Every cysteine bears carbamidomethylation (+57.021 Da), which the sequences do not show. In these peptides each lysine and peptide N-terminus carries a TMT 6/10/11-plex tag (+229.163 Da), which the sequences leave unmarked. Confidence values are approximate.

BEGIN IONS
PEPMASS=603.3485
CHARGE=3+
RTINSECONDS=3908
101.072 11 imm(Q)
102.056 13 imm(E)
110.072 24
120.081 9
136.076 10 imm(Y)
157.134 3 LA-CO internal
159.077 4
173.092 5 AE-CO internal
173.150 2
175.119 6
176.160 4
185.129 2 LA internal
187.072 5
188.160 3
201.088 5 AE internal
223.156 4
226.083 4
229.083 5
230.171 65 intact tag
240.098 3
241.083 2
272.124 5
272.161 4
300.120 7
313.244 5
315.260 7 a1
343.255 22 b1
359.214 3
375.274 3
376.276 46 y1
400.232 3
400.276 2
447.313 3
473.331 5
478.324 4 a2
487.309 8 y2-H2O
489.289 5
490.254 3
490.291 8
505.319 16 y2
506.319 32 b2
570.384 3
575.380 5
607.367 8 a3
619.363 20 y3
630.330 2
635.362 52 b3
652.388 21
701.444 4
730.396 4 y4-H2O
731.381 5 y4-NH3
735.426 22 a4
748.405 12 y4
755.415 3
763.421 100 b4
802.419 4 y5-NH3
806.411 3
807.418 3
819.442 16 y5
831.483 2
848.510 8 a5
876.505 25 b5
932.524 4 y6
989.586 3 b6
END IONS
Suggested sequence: LYEQILAENEK (prob. 99%)
Modified residues: only the fixed ones
Precursor mass error: +5.7 ppm
Matched intensity: 75%
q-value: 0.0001
Neutral mass: 1807.024 Da
Order taken from the database: none

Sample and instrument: The origin of the sample is Mus musculus. Sample conditions: material: skeletal muscle. Proteolysis was carried out with trypsin. Measured on Q Exactive HF.